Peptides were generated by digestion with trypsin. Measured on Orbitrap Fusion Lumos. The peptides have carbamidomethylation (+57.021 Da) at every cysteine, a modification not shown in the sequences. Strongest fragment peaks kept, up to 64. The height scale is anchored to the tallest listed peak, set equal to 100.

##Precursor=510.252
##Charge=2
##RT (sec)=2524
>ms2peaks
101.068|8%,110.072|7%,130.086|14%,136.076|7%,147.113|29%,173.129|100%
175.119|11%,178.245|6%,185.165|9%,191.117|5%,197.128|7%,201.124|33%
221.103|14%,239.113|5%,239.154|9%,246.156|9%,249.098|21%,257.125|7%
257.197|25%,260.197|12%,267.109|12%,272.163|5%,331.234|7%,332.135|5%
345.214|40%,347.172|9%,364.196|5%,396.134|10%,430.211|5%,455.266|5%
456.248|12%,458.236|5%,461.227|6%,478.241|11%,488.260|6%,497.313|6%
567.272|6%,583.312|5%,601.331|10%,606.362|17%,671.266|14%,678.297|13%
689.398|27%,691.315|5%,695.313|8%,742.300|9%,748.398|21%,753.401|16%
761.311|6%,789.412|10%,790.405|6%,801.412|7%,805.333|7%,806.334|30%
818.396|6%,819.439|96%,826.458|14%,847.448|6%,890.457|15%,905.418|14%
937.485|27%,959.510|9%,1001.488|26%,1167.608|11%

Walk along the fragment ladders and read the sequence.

Precursor at m/z 510.252 and 2+, hence neutral mass 1018.489 Da.

Here is the y series, read from the C-terminus and starting from water plus a proton (19.018):
y1 147.113: +128.095 = K
y2 260.197: +113.084 = L/I
y3 331.234: +71.037 = A
y5 606.362: +275.128 = a gap that fits F + Q, or K + M(+15.99) (order open)
y6 753.401: +147.039 = M(+15.99)
y7 890.457: +137.056 = H
From the last y ion up to MH+: 129.04 = E

These singly charged ions give only part of the sequence: EHM[Oxidation][gap 275.128]ALK. L = Leu or Ile.

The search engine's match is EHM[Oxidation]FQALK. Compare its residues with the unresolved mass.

Gap 275.128 -> FQ (275.127)
The peptide's calculated mass is 1018.491 Da.

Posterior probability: 99%
Peak assignments:
- y1, 147.113
- y6-CH4SO, 689.398
- b2-H2O, 249.098
- y5, 606.362
- y6, 753.401
- y7, 890.457
- y1-NH3, 130.086
- b5-H2O, 671.266
- y7-CH4SO, 826.458
- b2, 267.109
- y2, 260.197
- b3-H2O, 396.134
- int(FQA), 347.172
- b6-H2O, 742.300
- immonium H, 110.072
- y3, 331.234
- a2, 239.113